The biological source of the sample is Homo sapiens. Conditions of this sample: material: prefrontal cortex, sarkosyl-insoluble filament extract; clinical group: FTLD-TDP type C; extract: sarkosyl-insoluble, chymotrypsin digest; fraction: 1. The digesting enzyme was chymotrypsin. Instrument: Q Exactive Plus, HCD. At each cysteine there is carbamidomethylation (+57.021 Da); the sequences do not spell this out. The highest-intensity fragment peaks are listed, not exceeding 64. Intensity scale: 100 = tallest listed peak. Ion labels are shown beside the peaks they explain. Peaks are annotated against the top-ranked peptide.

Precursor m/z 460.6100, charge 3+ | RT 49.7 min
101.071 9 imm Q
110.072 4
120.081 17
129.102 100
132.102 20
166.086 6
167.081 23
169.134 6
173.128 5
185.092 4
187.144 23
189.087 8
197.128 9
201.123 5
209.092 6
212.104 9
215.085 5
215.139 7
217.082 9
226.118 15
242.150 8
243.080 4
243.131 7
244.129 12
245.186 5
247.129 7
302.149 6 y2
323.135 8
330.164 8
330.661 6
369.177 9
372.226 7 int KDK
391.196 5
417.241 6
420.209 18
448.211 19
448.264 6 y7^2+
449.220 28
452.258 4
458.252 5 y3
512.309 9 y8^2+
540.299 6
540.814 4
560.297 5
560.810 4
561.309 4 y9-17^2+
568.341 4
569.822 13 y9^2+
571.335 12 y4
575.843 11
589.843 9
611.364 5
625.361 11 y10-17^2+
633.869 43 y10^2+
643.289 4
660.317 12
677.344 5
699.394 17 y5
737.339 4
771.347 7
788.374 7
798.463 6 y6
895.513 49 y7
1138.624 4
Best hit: IKDKPVQIRPW [99%]
Mods: none | Precursor mass error: -0.2 ppm | Share of listed intensity explained: 27% | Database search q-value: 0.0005 | Cleavage: one end was not made by the enzyme | Residues the ladder does not order: P10-W11